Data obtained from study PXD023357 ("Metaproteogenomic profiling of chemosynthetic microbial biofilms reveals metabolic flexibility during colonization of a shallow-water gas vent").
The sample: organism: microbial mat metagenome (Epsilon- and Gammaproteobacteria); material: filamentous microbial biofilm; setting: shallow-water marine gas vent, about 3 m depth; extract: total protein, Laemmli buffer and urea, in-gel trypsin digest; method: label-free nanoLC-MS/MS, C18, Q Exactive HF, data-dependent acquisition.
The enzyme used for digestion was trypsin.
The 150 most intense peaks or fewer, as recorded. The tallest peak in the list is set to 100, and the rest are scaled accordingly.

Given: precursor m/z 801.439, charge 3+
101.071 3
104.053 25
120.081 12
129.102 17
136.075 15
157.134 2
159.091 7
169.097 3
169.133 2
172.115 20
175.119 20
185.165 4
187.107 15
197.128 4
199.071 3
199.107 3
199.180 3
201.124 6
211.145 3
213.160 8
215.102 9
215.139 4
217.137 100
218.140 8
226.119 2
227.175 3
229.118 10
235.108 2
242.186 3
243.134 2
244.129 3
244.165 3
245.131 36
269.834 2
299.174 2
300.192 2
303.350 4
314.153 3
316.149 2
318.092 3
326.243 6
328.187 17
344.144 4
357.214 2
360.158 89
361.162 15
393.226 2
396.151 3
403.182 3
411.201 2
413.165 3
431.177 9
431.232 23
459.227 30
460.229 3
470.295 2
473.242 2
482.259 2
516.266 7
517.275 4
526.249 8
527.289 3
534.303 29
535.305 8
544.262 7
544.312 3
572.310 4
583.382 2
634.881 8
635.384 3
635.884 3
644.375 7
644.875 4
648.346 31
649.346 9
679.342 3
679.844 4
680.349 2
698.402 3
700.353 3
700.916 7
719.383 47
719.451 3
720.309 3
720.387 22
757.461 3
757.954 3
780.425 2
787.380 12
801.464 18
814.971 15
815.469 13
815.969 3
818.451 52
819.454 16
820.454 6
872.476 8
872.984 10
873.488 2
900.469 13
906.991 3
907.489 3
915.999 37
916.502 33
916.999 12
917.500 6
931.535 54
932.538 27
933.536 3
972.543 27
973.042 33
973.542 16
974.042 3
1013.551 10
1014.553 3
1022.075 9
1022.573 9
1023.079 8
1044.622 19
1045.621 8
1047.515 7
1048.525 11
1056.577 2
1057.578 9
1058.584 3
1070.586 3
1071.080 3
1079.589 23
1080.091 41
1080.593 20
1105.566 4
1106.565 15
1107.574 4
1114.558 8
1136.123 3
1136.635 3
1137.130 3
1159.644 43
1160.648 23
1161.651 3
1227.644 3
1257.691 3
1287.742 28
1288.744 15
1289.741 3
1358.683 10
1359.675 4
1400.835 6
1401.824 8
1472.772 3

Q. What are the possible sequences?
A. MLDVISN[+0.9840]DLLKDILVANPYVR
Probability correct: 0.99

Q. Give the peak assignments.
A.
ion	m/z
imm(M)	104.053
imm(Y)	136.075
y1	175.119
int. VI-CO	185.165
int. DV-CO	187.107
int. LL-CO	199.180
int. IS	201.124
int. VI	213.160
int. DV	215.102
a2	217.137
a2+i	218.140
int. LL	227.175
int. LD	229.118
int. LK	242.186
int. KD	244.129
b2	245.131
int. VIS	300.192
int. ISN[+0.9840]	316.149
int. SN[+0.9840]D	318.092
int. ILV	326.243
int. LDV	328.187
int. N[+0.9840]DL	344.144
int. LKD	357.214
b3	360.158
b3+i	361.162
int. ISN[+0.9840]D	431.177
a4	431.232
b4	459.227
b4+i	460.229
int. DLLK	470.295
y4	534.303
y4+i	535.305
a5	544.312
b5	572.310
y11^2	644.375
y11^2+i	644.875
y5	648.346
y5+i	649.346
b12^2	679.844
b12^2+i	680.349
y12^2	700.916
y6	719.383
y6+i	720.387
y13^2	757.461
y14^2	814.971
y14^2+i	815.469
y14^2+2i	815.969
y7	818.451
y7+i	819.454
y7+2i	820.454
y15^2	872.476
y15^2+i	872.984
y15^2+2i	873.488
y16-H2O^2	906.991
y16-H2O^2+i	907.489
y16^2	915.999
y16^2+i	916.502
y16^2+2i	916.999
y16^2+3i	917.500
y8	931.535
y8+i	932.538
y8+2i	933.536
y17^2	972.543
y17^2+i	973.042
y17^2+2i	973.542
y17^2+3i	974.042
y18^2	1022.075
y18^2+i	1022.573
y18^2+2i	1023.079
y9	1044.622
y9+i	1045.621
y19-H2O^2	1070.586
y19-H2O^2+i	1071.080
y19^2	1079.589
y19^2+i	1080.091
y19^2+2i	1080.593
y20^2	1136.123
y10	1159.644
y10+i	1160.648
y10+2i	1161.651
y11	1287.742
y11+i	1288.744
y11+2i	1289.741
b12	1358.683
b12+i	1359.675
y12	1400.835